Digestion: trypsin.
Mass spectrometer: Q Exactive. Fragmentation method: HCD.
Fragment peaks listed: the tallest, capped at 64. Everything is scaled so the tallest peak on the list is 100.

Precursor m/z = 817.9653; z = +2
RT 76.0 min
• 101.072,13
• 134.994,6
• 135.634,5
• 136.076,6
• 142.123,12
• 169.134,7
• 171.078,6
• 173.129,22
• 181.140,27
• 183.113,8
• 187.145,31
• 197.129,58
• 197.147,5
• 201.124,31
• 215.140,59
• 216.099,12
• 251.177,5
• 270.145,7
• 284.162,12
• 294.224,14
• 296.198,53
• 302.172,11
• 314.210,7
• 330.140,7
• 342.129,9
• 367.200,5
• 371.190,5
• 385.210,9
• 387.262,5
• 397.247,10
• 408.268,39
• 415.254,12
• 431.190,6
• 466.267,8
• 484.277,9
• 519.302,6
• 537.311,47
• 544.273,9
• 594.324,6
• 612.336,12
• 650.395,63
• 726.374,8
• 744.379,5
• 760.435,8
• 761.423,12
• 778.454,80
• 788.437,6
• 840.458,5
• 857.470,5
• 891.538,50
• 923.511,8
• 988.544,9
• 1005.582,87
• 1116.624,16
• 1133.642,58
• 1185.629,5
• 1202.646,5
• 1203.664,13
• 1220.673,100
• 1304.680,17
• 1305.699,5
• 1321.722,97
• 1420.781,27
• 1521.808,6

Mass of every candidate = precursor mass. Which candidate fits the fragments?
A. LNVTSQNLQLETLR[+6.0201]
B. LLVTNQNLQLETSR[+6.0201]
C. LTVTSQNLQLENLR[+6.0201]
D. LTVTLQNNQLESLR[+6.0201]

C (LTVTSQNLQLENLR[+6.0201]).

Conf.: 99%
Peak labels:
181.140 y1
294.224 y2
408.268 y3
537.311 y4
650.395 y5
778.454 y6
891.538 y7
1005.582 y8
1133.642 y9
1220.673 y10
1321.722 y11
1420.781 y12
761.423 y13^2+
215.140 b2
314.210 b3
415.254 b4
857.470 b8
519.302 y4-H2O
1116.624 y9-NH3
197.129 b2-H2O
296.198 b3-H2O
397.247 b4-H2O
484.277 b5-H2O
612.336 b6-H2O
726.374 b7-H2O
187.145 a2
387.262 a4
173.129 int(TV-CO)
183.113 int(TV-H2O)
201.124 int(TV)
216.099 int(SQ)
284.162 int(TVT-H2O)
302.172 int(TVT)
330.140 int(SQN)
431.190 int(TSQN)
101.072 immonium Q